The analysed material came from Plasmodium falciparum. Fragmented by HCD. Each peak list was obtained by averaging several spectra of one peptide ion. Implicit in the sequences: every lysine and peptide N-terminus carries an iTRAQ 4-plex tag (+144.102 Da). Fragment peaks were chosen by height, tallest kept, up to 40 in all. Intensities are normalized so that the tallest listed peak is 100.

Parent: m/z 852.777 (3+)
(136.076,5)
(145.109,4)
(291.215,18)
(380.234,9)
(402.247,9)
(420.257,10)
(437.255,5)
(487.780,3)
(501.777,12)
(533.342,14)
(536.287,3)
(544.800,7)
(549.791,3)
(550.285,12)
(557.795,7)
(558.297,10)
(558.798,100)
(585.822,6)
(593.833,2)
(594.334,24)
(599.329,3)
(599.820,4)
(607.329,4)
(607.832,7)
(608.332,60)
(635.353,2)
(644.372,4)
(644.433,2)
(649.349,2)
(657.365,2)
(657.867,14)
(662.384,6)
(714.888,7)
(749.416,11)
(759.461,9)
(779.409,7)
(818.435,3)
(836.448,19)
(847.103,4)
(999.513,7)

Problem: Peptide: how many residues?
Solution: It contains 18 residues.

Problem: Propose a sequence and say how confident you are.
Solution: QVKDNENVVNEYSSELEK
Assignment confidence: high
Competing matches: none

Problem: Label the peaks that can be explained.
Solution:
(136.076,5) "imm. Y"
(145.109,4) "intact tag"
(291.215,18) "y1"
(380.234,9) "b4 2+"
(402.247,9) "y2-H2O"
(420.257,10) "y2"
(437.255,5) "b5 2+"
(487.780,3) "?"
(501.777,12) "b6 2+"
(533.342,14) "y3"
(536.287,3) "?"
(544.800,7) "?"
(549.791,3) "b7-H2O 2+"
(550.285,12) "b7-NH3 2+"
(557.795,7) "?"
(558.297,10) "?"
(558.798,100) "b7 2+"
(585.822,6) "?"
(593.833,2) "?"
(594.334,24) "?"
(599.329,3) "b8-H2O 2+"
(599.820,4) "b8-NH3 2+"
(607.329,4) "?"
(607.832,7) "?"
(608.332,60) "b8 2+"
(635.353,2) "?"
(644.372,4) "y4-H2O"
(644.433,2) "b3"
(649.349,2) "b9-NH3 2+"
(657.365,2) "?"
(657.867,14) "b9 2+"
(662.384,6) "y4"
(714.888,7) "b10 2+"
(749.416,11) "y5"
(759.461,9) "b4"
(779.409,7) "b11 2+"
(818.435,3) "y6-H2O"
(836.448,19) "y6"
(847.103,4) "p-NH3 3+"
(999.513,7) "y7"

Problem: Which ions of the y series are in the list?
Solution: y1, y2, y3, y4, y5, y6 and y7.

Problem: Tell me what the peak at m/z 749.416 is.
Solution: The peak at m/z 749.416 is the ion y5, which here means the last 5 residues (SELEK), charge 1+.

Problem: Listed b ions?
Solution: b3, b4, b5, b6, b7, b8, b9, b10 and b11.